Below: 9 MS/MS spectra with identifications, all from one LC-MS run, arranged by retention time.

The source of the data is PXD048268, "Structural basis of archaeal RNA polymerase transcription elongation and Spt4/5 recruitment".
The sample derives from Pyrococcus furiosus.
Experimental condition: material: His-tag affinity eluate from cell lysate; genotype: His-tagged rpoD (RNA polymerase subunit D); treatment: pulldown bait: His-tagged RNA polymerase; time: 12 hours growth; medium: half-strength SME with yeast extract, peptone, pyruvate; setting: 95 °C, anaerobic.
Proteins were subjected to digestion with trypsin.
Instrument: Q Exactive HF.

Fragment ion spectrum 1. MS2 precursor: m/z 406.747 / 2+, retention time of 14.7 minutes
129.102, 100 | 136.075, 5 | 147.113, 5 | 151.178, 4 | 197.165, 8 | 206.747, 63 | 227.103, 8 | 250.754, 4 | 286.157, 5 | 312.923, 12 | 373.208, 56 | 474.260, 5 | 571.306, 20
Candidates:
#1 KLPTPEK	99%
Chemical formula: C37H65N9O11
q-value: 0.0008
Protein's organism: Pyrococcus furiosus
Residues the ladder does not order: K1-L2, P5-E6
Fragment annotation:
mz,ion
147.113,y1
373.208,y3
474.260,y4
571.306,y5
286.157,y5^2
129.102,y1-H2O

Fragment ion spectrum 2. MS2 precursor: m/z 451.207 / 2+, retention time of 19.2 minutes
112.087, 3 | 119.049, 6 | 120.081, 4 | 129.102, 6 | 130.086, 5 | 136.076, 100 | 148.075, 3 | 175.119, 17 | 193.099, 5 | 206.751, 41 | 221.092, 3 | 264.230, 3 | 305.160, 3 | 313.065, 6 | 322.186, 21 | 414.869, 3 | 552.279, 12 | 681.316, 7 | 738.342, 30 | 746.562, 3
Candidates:
#1 YGETEFR	99%
Chemical formula: C40H56N10O14
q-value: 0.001
Residues the ladder does not order: T4-E5
Fragment annotation:
mz,ion
175.119,y1
322.186,y2
552.279,y4
681.316,y5
738.342,y6
221.092,b2
305.160,y2-NH3
193.099,a2
112.087,Imm-R-NH3
120.081,Imm-F
136.076,Imm-Y

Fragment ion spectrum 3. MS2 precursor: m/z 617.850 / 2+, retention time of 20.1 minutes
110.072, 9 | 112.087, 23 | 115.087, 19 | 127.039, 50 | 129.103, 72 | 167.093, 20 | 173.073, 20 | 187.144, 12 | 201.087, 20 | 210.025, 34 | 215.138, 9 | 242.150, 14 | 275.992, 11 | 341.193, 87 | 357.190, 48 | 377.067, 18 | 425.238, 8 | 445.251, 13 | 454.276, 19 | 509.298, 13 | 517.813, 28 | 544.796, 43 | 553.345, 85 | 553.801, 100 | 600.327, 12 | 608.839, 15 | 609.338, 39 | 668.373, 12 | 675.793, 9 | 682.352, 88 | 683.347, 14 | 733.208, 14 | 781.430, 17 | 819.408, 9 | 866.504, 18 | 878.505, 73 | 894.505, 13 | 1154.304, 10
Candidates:
#1 AEREVYRIAK	90%
Chemical formula: C54H91N17O16
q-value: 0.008
Protein's organism: Pyrococcus furiosus
Residues the ladder does not order: A1-E2, E4-A9
Fragment annotation:
mz,ion
878.505,y7
517.813,y8^2
201.087,b2
357.190,b3
544.796,b9^2
129.103,y1-H2O
509.298,y8-NH3^2
608.839,precursor-H2O^2
609.338,precursor-NH3^2
112.087,Imm-R-NH3

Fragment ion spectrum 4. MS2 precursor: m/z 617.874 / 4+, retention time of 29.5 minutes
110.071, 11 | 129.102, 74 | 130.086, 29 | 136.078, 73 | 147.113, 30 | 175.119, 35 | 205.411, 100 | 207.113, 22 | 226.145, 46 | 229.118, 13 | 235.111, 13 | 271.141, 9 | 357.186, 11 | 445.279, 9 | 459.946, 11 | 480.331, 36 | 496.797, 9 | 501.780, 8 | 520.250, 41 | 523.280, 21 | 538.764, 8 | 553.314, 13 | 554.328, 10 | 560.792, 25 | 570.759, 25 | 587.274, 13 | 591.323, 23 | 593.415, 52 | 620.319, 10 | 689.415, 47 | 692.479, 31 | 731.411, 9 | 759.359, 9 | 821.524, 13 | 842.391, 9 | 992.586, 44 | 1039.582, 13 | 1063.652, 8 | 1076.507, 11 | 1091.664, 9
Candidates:
#1 RPLIIVENGVPKLTKEHVQAVK	90%
Chemical formula: C112H194N32O30
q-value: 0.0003
Protein's organism: Pyrococcus furiosus
Residues the ladder does not order: R1-I4, N8-G9, P11-L13, T14-V18, Q19-V21
Fragment annotation:
mz,ion
147.113,y1
445.279,y4
1039.582,y9
689.415,y12^2
459.946,y12^3
480.331,b4
593.415,b5
692.479,b6
821.524,b7
992.586,b9
496.797,b9^2
1091.664,b10
129.102,y1-H2O
130.086,y1-NH3
175.119,b3-H2O^2
271.141,internal NGV
110.071,Imm-H

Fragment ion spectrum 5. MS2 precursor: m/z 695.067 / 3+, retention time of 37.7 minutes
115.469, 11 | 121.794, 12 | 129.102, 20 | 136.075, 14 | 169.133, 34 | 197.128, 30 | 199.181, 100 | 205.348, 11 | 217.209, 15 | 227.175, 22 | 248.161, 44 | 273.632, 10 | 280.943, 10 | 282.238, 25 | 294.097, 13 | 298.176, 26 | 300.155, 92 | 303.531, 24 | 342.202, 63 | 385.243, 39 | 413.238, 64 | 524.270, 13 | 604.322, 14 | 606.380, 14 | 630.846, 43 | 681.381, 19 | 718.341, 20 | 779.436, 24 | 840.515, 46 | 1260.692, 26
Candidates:
#1 IIDAIPVTPEGHPTPAIITK	90%
Chemical formula: C96H159N23O28
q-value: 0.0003
Protein's organism: Pyrococcus furiosus
Residues the ladder does not order: P6-V7, P9-H12, P13-I18, T19-K20
Fragment annotation:
mz,ion
248.161,y2
840.515,y8
1260.692,y12
630.846,y12^2
681.381,y13^2
779.436,y15^2
227.175,b2
342.202,b3
413.238,b4
129.102,y1-H2O
199.181,a2
385.243,a4
169.133,internal PV-CO
197.128,internal PV
298.176,internal PVT
300.155,internal IDA
524.270,internal PVTPE

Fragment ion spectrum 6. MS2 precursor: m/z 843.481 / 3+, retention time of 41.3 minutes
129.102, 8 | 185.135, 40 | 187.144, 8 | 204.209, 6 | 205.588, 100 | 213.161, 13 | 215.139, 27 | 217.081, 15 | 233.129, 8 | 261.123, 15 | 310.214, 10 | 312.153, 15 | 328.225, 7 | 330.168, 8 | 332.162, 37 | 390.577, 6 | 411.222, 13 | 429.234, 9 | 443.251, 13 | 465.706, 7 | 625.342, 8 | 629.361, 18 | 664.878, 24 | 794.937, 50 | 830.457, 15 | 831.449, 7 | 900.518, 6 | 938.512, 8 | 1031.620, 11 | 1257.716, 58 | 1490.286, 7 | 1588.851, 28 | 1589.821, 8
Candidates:
#1 LVDTLITLAPYAPEGSKIETIRK	90%
Chemical formula: C115H194N28O35
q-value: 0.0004
Protein's organism: Pyrococcus furiosus
Residues the ladder does not order: L1-V2, D3-T4, L5-L8, P10-Y11, P13-E14, G15-K23
Fragment annotation:
mz,ion
1031.620,y9
1257.716,y11
629.361,y11^2
664.878,y12^2
794.937,y14^2
830.457,y15^2
213.161,b2
429.234,b4
129.102,y1-H2O
411.222,b4-H2O
310.214,internal TLI-H2O
312.153,internal DTL-H2O
328.225,internal TLI
330.168,internal DTL
332.162,internal APY
443.251,internal DTLI

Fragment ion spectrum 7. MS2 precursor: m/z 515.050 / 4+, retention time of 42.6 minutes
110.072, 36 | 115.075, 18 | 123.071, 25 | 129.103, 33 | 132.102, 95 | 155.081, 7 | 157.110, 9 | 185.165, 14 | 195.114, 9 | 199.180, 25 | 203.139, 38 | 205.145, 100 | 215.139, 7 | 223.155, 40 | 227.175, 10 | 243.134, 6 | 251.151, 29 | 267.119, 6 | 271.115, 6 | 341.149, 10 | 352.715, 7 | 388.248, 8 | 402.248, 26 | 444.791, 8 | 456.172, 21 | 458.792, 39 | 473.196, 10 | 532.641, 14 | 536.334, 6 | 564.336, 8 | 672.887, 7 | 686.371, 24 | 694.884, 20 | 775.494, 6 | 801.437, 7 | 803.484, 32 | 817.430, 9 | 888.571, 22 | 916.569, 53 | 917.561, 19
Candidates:
#1 HISRPLVLPGGEDKILEAL	90%
Chemical formula: C93H157N25O27
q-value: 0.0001
Protein's organism: Pyrococcus furiosus
Residues the ladder does not order: H1-I2, S3-L6, P9-G11, E12-D13, K14-E17
Fragment annotation:
mz,ion
132.102,y1
203.139,y2
251.151,b2
352.715,b6^2
803.484,b7
402.248,b7^2
916.569,b8
458.792,b8^2
564.336,b11^2
686.371,b13^2
223.155,a2
775.494,a7
155.081,internal PG
199.180,internal IL-CO
215.139,internal LE-CO
227.175,internal IL
243.134,internal LE
456.172,internal PGGED
110.072,Imm-H

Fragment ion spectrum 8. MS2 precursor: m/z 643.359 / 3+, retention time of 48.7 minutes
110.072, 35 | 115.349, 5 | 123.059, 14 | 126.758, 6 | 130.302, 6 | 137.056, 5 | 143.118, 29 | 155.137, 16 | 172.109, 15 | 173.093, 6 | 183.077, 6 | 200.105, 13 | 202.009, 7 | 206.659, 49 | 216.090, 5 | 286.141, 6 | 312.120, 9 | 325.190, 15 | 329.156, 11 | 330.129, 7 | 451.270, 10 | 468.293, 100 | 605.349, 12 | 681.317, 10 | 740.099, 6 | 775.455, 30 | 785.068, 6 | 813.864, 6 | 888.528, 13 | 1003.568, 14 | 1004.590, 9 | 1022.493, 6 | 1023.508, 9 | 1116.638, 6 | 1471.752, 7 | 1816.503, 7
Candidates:
#1 QAGIEEAILDIGLHPPVR	90%
Chemical formula: C86H142N24O26
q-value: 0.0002
Protein's organism: Pyrococcus furiosus
Residues the ladder does not order: Q1-A2, G3-I8, G12-L13, P15-R18
Fragment annotation:
mz,ion
468.293,y4
605.349,y5
775.455,y7
888.528,y8
1003.568,y9
1116.638,y10
200.105,b2
451.270,y4-NH3
183.077,b2-NH3
681.317,b7-H2O
1023.508,b10-NH3
172.109,a2
286.141,internal DIG
312.120,internal EEA-H2O
330.129,internal EEA
110.072,Imm-H

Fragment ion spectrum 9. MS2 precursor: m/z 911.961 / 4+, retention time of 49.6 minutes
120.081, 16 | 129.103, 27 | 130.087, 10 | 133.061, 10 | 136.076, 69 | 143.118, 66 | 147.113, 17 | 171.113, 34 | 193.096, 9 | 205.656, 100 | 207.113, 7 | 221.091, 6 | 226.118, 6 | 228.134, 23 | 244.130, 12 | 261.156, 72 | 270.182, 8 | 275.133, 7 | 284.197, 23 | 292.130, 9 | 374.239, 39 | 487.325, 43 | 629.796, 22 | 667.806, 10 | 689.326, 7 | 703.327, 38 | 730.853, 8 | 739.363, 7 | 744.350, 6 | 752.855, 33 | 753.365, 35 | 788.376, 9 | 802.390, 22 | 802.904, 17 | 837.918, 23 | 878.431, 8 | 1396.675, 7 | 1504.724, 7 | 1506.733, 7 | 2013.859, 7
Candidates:
#1 AVGYEDRPAGQNFVVAVLAYQGYNM[+15.9949]EDAIIINK	90%
Chemical formula: C163H250N42O51S
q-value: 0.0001
Protein's organism: Pyrococcus furiosus
Residues the ladder does not order: A1-V2, Y4-N12, V17-Q21, G22-I29
Fragment annotation:
mz,ion
147.113,y1
261.156,y2
374.239,y3
487.325,y4
1396.675,y12
171.113,b2
228.134,b3
629.796,b12^2
703.327,b13^2
1504.724,b14
752.855,b14^2
802.390,b15^2
837.918,b16^2
129.103,y1-H2O
130.087,y1-NH3
244.130,y2-NH3
1506.733,y13-H2O
744.350,b14-NH3^2
878.431,b17-H2O^2
143.118,a2
193.096,internal GY-CO
221.091,internal GY
226.118,internal PAG
270.182,internal VVA
284.197,internal AVL
292.130,internal YQ
120.081,Imm-F
136.076,Imm-Y